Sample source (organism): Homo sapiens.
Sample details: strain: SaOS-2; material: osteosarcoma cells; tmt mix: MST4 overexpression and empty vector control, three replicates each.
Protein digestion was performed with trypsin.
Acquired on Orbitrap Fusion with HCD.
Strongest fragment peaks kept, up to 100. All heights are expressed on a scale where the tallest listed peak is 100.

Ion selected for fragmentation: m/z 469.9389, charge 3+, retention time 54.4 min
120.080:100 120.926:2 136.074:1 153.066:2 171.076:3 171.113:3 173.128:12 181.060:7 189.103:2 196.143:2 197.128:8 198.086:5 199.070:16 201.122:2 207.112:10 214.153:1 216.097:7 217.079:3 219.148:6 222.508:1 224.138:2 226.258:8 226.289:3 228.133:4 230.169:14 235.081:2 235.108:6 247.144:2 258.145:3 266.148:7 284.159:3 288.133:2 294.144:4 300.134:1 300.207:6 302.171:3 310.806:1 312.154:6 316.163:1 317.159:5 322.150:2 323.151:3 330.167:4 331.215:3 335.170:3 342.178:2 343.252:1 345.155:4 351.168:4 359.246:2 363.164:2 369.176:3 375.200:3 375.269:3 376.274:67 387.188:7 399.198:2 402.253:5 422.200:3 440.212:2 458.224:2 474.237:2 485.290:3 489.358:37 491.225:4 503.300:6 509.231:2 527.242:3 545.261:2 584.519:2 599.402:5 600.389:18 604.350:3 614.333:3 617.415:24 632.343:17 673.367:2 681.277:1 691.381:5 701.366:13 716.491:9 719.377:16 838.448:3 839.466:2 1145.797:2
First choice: (+42.01)-SSLGASFVQIK(+229.16) - 0.99
Monoisotopic mass: 1406.7972 Da
Precursor error: -1.7 ppm
Intensity explained: 67%
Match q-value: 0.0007
Protein: Mitogen-activated protein kinase kinase kinase 20 (MAP3K20, Q9NYL2)
Protein positions: 2-12
Taxon: Homo sapiens
Residues whose order the peaks leave open: S1-S2
Assigned peaks: 120.080 -> F immonium | 376.274 -> y1 | 489.358 -> y2 | 617.415 -> y3 | 600.389 -> y3-17 | 199.070 -> b2-18 | 230.169 -> tag ion | 173.128 -> int SL-28 | 207.112 -> int SF-28 | 716.491 -> y4 | 387.188 -> b4 | 216.097 -> int GAS | 312.154 -> b3-18 | 235.108 -> int SF | 219.148 -> int FV-28 | 198.086 -> int GAS-18 | 599.402 -> y3-18 | 228.133 -> int VQ | 330.167 -> b3 | 302.171 -> a3 | 258.145 -> int SLG | 217.079 -> b2 | 171.113 -> int LG | 369.176 -> b4-18 | 527.242 -> b6-18 | 375.200 -> int FVQ | 359.246 -> y1-17 | 363.164 -> int GASF | 201.122 -> int SL | 458.224 -> b5 | 440.212 -> b5-18 | 247.144 -> int FV | 545.261 -> b6